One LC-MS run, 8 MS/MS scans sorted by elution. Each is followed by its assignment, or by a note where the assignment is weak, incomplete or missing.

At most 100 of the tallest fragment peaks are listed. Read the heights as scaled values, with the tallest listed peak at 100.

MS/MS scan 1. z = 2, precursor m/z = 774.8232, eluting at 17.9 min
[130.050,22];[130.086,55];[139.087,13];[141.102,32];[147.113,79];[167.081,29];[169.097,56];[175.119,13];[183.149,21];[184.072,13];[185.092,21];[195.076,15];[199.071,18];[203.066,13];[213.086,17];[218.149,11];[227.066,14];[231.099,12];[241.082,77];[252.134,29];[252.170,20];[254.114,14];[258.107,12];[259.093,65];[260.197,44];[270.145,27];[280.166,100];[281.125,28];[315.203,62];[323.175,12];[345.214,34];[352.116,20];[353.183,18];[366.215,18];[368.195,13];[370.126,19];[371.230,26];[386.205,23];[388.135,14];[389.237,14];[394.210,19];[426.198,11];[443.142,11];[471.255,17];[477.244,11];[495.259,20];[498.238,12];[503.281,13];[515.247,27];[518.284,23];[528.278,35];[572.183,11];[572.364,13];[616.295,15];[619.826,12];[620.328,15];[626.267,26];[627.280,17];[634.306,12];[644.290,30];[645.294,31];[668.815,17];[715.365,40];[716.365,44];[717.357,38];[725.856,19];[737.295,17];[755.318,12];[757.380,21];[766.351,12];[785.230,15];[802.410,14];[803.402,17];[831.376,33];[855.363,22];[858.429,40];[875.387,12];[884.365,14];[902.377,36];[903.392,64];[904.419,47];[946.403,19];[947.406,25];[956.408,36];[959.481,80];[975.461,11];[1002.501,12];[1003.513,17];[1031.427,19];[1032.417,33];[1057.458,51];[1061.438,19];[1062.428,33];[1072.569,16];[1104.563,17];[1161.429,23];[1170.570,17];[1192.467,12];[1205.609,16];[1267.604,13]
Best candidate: GGS(+79.97)PLTTTQGGS(+79.97)PTK
Certainty: high
Could also be: -
Error: +3.1 ppm; Cleavages seen: 6 of 14; Taxon: Mus musculus; Stretches of unproven order: G1-S3, P4-L5, T8-S12, P13-T14
Explained peaks:
ion	m/z
y1	147.113
y3	345.214
y8	855.363
y9	956.408
y10	1057.458
y12	1267.604
y12^2+	634.306
y1-NH3	130.086
y5-H3PO4	471.255
y6-H3PO4	528.278
y7-NH3	737.295
y8-H3PO4	757.380
y9-H3PO4	858.429
y10-H3PO4	959.481
y11-H3PO4	1072.569
y13-H3PO4^2+	668.815
b3-H3PO4	184.072
b4-H3PO4	281.125
b5-H3PO4	394.210
b6-H3PO4	495.259

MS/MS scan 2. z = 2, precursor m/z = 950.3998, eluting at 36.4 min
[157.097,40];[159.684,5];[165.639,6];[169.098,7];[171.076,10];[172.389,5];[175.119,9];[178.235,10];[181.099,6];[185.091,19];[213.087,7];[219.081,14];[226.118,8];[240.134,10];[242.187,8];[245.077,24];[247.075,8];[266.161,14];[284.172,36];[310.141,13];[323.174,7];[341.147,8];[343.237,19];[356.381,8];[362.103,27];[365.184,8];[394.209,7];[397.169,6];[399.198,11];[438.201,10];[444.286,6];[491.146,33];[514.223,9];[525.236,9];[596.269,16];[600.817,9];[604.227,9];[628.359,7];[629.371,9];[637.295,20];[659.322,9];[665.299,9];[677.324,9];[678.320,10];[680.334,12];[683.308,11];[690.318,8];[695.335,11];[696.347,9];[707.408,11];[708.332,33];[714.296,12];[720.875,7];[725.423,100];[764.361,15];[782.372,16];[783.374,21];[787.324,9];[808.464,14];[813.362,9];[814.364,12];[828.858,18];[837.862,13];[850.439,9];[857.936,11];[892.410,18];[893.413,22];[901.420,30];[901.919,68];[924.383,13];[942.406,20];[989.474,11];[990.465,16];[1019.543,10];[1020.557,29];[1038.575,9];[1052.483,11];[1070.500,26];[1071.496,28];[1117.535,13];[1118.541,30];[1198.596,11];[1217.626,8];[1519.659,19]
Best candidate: DMDELKKEVS(+79.97)MDDHK
Certainty: high
Could also be: -
Error: +3.1 ppm; Cleavages seen: 8 of 14; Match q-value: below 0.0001; Taxon: Mus musculus; Stretches of unproven order: D1-M2, K6-E8, V9-M11, H14-K15
Explained peaks:
ion	m/z
y2	284.172
y3	399.198
y4	514.223
b2	247.075
b3	362.103
b4	491.146
b5	604.227
b8	989.474
y2-H2O	266.161
y6-H3PO4	714.296
y7-H3PO4	813.362
y8-H3PO4	942.406
y10-H3PO4	1198.596
y12-H3PO4^2+	720.875
b9-H2O	1070.500
b9-NH3	1071.496
a2	219.081
precursor-H3PO4^2+	901.420

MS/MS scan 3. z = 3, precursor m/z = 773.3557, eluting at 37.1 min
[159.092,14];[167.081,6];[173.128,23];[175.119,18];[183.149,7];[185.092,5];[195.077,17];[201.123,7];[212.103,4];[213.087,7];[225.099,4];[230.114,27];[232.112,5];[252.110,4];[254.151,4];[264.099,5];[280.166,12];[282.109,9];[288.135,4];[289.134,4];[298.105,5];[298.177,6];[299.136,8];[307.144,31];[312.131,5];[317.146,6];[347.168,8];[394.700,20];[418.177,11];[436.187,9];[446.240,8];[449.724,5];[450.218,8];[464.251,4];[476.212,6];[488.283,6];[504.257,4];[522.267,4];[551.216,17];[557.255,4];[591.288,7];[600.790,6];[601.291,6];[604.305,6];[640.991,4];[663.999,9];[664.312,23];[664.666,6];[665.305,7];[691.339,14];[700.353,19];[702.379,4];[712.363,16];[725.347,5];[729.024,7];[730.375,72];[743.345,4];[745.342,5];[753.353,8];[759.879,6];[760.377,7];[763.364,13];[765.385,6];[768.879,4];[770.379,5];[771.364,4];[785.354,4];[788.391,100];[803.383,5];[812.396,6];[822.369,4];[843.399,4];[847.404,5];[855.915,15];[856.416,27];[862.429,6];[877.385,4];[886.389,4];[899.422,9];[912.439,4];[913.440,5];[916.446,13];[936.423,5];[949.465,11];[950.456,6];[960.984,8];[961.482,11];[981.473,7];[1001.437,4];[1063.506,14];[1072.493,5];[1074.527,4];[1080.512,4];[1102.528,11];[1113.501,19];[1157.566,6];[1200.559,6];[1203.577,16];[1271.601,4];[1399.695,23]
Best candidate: ETS(+79.97)PISSHPVTWQPSKEGDR
Certainty: medium
Could also be: ET(+79.97)SPISSHPVTWQPSKEGDR (very low)
Taxon: Mus musculus
Explained peaks for the leading candidate:
ion	m/z
y1	175.119
y3	347.168
y4	476.212
y5	604.305
y6	691.339
y7	788.391
y7^2+	394.700
y8	916.446
y9	1102.528
y10	1203.577
y12	1399.695
y12^2+	700.353
y13^2+	768.879
y14^2+	812.396
y15^2+	855.915
y17^2+	960.984
y17^3+	640.991
y7-H2O	770.379
y7-NH3	771.364
y8-NH3	899.422
y8-H2O^2+	449.724
y8-NH3^2+	450.218
y13-H2O^2+	759.879
y13-NH3^2+	760.377
y15-NH3^2+	847.404
b2-H2O	213.087
PIS-H2O internal	280.166
PIS internal	298.177
SSH internal	312.131
PISSH internal	522.267
imm. W	159.092
y15^2+ iso1	856.416
y17^2+ iso1	961.482

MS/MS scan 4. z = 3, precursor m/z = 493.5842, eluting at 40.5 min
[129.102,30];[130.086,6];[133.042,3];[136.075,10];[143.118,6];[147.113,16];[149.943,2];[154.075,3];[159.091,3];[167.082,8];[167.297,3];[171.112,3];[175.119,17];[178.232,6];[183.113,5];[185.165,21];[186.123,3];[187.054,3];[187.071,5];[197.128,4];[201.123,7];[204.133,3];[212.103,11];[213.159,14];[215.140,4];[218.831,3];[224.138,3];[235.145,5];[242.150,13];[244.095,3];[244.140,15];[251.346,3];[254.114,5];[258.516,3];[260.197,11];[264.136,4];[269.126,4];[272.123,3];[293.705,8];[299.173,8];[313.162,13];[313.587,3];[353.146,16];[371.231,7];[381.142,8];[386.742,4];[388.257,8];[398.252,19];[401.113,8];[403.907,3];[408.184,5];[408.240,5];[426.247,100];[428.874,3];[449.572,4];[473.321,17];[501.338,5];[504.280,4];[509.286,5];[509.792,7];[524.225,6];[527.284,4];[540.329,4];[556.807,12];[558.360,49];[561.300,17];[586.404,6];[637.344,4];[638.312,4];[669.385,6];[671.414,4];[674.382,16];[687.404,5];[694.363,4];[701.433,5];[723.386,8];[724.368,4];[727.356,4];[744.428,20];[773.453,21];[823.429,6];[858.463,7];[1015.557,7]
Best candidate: RSS(+79.97)LPNGEGLQLK
Certainty: fairly high
Could also be: RS(+79.97)SLPNGEGLQLK (very low)
Error: +1.2 ppm; Cleavages seen: 10 of 12; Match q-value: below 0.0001; Taxon: Mus musculus; Stretches of unproven order: R1-S2, S3-L4
Explained peaks for the leading candidate:
ion	m/z
y1	147.113
y2	260.197
y3	388.257
y4	501.338
y5	558.360
y6	687.404
y7	744.428
y8	858.463
b2	244.140
b4	524.225
y1-H2O	129.102
y1-NH3	130.086
y3-NH3	371.231
y6-H2O	669.385
b3-H3PO4	313.162
b4-H3PO4	426.247
b6-H3PO4	637.344
b7-H3PO4	694.363
GEG internal	244.095
PNG internal	269.126
GLQ internal	299.173

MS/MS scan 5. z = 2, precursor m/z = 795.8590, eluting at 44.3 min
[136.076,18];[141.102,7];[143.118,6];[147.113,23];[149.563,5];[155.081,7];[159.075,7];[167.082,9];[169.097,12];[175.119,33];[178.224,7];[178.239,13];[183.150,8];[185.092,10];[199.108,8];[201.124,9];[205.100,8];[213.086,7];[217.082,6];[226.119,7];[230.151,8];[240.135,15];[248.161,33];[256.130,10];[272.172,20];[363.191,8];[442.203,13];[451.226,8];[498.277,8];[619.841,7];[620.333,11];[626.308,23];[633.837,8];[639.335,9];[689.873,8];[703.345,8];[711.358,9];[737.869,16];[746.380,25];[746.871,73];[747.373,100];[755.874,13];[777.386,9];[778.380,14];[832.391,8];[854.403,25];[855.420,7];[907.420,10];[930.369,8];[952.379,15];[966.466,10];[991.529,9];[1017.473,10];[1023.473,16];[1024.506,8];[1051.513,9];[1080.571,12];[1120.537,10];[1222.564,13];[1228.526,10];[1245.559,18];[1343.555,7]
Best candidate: RSS(+79.97)EPSIDYLDTK
Certainty: low
Could also be: RS(+79.97)SEPSIDYLDTK (very low); RSSEPS(+79.97)IDYLDTK (very low)
Taxon: Mus musculus
Explained peaks for the leading candidate:
ion	m/z
y1	147.113
y2	248.161
y3	363.191
y5	639.335
b8	952.379
b10	1228.526
b11	1343.555
y2-H2O	230.151
b4-H3PO4	442.203
b8-H3PO4	854.403
b9-H3PO4	1017.473
precursor-H3PO4^2+	746.871
imm. Y	136.076
precursor-H3PO4^2+ iso1	747.373

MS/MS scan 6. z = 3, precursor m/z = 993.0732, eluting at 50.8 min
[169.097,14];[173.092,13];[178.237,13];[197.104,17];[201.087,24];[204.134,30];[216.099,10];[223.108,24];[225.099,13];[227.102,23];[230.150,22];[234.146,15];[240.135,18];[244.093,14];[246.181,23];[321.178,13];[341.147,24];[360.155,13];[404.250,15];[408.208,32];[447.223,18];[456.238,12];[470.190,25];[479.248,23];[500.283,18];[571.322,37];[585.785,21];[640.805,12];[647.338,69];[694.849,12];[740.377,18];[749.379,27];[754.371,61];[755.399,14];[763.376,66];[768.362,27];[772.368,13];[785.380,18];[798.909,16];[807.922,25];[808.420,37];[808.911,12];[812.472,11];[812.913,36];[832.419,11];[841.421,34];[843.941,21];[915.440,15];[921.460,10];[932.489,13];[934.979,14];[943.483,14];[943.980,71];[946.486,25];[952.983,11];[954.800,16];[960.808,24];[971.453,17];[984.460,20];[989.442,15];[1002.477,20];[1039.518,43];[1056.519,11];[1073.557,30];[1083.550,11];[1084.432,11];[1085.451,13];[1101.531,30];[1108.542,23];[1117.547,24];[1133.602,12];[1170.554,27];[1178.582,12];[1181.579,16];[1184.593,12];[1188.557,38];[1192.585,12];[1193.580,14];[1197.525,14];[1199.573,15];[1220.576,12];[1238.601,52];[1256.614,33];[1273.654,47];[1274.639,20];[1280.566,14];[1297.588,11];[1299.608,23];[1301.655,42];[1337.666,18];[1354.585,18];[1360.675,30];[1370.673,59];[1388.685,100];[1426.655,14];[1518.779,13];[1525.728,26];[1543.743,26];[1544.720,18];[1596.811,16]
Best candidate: YS(+79.97)DTTDSDPENEPFDEDQHSQITKV
Certainty: very low
Could also be: YSDT(+79.97)TDSDPENEPFDEDQHSQITKV (very low); YSDTTDS(+79.97)DPENEPFDEDQHSQITKV (very low); YSDTT(+79.97)DSDPENEPFDEDQHSQITKV (very low)
Explained peaks for the leading candidate:
ion	m/z
y2	246.181
y7	812.472
y10	1184.593
y11	1299.608
y13	1543.743
y13^2+	772.368
y13-H2O	1525.728
y13-H2O^2+	763.376

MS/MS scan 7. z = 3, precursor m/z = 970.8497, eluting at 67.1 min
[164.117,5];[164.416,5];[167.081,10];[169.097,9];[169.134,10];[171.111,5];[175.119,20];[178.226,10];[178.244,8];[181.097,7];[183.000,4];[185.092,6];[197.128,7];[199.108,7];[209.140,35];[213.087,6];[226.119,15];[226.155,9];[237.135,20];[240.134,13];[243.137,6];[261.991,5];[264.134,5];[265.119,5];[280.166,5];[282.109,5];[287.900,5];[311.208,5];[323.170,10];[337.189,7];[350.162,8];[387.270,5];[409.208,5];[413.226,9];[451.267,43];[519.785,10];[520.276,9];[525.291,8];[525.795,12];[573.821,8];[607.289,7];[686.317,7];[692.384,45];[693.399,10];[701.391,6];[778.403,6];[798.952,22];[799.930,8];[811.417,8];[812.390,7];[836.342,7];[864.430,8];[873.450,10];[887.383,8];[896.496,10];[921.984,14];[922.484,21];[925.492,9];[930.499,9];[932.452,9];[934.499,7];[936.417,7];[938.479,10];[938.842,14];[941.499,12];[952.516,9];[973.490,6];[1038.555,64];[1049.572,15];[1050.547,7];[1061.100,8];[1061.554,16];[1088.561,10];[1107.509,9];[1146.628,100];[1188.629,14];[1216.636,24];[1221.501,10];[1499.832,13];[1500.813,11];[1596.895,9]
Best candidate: GAAGRPLS(+79.97)PPTTQPPQKPPPSYFAIVR
Certainty: fairly high
Could also be: -
Error: +11.0 ppm; Cleavages seen: 8 of 26; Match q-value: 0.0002; Taxon: Mus musculus; Stretches of unproven order: G1-R5, P6-Q13, P15-K17, P20-A24, I25-V26
Explained peaks:
ion	m/z
y1	175.119
y3	387.270
y8	952.516
y9	1049.572
y9^2+	525.291
y10	1146.628
y10^2+	573.821
y13	1499.832
y14	1596.895
y14^2+	798.952
b5	413.226
y8-H2O	934.499
b8-H3PO4	692.384
b13-H3PO4	1216.636
QPP internal	323.170
PPQK internal	451.267

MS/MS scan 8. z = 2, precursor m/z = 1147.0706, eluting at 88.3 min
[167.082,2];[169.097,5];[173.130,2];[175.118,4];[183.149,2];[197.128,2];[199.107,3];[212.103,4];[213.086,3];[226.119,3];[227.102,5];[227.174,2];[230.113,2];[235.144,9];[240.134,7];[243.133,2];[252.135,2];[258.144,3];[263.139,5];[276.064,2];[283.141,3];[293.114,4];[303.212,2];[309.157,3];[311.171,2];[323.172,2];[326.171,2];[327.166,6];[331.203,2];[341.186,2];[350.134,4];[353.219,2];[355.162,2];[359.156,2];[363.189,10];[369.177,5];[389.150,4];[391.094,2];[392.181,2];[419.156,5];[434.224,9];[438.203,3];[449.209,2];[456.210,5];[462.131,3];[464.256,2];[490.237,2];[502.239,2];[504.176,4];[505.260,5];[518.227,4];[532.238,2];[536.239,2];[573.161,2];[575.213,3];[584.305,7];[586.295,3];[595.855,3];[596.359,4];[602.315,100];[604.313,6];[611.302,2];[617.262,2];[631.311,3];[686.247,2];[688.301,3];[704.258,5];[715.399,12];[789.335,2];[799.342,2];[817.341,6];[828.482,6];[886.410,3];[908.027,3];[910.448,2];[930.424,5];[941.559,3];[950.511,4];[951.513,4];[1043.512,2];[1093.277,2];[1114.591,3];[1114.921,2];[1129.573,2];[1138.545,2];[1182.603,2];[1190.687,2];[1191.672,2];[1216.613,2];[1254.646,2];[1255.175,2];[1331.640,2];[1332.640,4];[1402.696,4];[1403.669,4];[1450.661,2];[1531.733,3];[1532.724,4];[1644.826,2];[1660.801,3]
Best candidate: VYEGSILEADC(+57.02)DILIPAASEK
Certainty: high
Could also be: -
Error: +3.1 ppm; Cleavages seen: 16 of 20; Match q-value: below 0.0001; Taxon: Mus musculus; Stretches of unproven order: V1-Y2, C11-D12, S19-K21
Explained peaks:
ion	m/z
y3	363.189
y4	434.224
y5	505.260
y6	602.315
y7	715.399
y8	828.482
y9	941.559
y11	1216.613
y12	1331.640
y13	1402.696
y14	1531.733
y15	1644.826
b2	263.139
b3	392.181
b4	449.209
b5	536.239
y2-H2O	258.144
y6-H2O	584.305
b5-H2O	518.227
b6-H2O	631.311
a2	235.144
precursor-NH3^2+	1138.545
PA internal	169.097
AAS-H2O internal	212.103
IL internal	227.174
AAS internal	230.113
PAA internal	240.134
LE internal	243.133
DC(+57.02) internal	276.064
YE internal	293.114
PAAS internal	327.166
YEG internal	350.134
IPAA internal	353.219
AASE internal	359.156
C(+57.02)DI internal	389.150
DC(+57.02)D internal	391.094
PAASE internal	456.210
ADC(+57.02)D internal	462.131
DC(+57.02)DI internal	504.176
y14 iso1	1532.724

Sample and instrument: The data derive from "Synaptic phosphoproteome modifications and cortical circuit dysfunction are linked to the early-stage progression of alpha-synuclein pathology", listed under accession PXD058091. organism=Mus musculus. Recorded for this sample: strain: C57; material: sensorimotor cortex homogenate; treatment: monomeric alpha-synuclein (control); time: 3 months post-injection; extract: phosphopeptide enrichment (PolyMAC). Digested with trypsin. The instrument was Orbitrap Fusion Lumos, and the fragmentation method was HCD.